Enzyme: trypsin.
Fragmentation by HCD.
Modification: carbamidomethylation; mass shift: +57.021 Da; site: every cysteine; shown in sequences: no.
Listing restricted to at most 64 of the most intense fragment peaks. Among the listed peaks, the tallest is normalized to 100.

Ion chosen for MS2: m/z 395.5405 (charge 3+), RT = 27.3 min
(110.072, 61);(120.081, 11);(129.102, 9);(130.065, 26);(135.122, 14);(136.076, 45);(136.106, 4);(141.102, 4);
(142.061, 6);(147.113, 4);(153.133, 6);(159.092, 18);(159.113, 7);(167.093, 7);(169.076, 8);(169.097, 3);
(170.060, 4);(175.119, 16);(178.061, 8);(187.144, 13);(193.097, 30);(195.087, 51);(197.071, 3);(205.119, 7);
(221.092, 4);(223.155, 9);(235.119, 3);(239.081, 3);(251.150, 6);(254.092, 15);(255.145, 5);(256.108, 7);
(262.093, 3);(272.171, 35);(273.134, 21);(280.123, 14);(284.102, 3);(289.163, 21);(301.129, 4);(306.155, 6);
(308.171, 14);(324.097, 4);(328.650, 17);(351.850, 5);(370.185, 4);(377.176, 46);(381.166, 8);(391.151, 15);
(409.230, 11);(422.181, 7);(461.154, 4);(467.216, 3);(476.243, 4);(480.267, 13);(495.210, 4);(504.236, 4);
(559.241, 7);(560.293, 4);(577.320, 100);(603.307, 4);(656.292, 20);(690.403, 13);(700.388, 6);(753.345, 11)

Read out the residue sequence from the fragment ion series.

The precursor, m/z 395.5405 with charge state 3+, has neutral mass 1183.600 Da.

From the C-terminus, the y series, with water plus one proton (19.018) as its origin:
y1 175.119: +156.101 = R
y2 272.171: +97.052 = P
y3 409.230: +137.059 = H
y4 480.267: +71.037 = A
y5 577.320: +97.053 = P
y6 690.403: +113.083 = L/I
The last y ion falls 494.20 short of MH+, which corresponds to a stretch that the mass alone does not identify

Series: b; read from: N-terminus; start: a proton (1.007):
b2 301.129: +300.122 = a mass that would fit H + Y, or N + W
b4 495.210: +194.081 = a mass that would fit G + H

The steps fix [gap 300.122][gap 194.081]LPAHPR, where a mass stands for residues that they leave open. Each L may be isoleucine.

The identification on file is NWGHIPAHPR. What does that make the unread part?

NW weighs 300.122, for the gap of 300.122.
GH weighs 194.080, for the gap of 194.081.
The whole peptide comes to 1183.600 Da, against 1183.600 measured.

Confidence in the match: 0.99
Fragment assignments: {"H immonium": 110.072, "W immonium": 159.092, "y1+": 175.119, "y3++": 205.119, "y2-NH3+": 255.145, "y2+": 272.171, "a2+": 273.134, "b2-NH3+": 284.102, "y5++": 289.163, "b2+": 301.129, "internal-PAH": 306.155, "internal-GHI": 308.171, "internal-WGH": 381.166, "y3+": 409.230, "a4+": 467.216, "y4+": 480.267, "b4+": 495.210, "y5-NH3+": 560.293, "y5+": 577.320, "y6+": 690.403}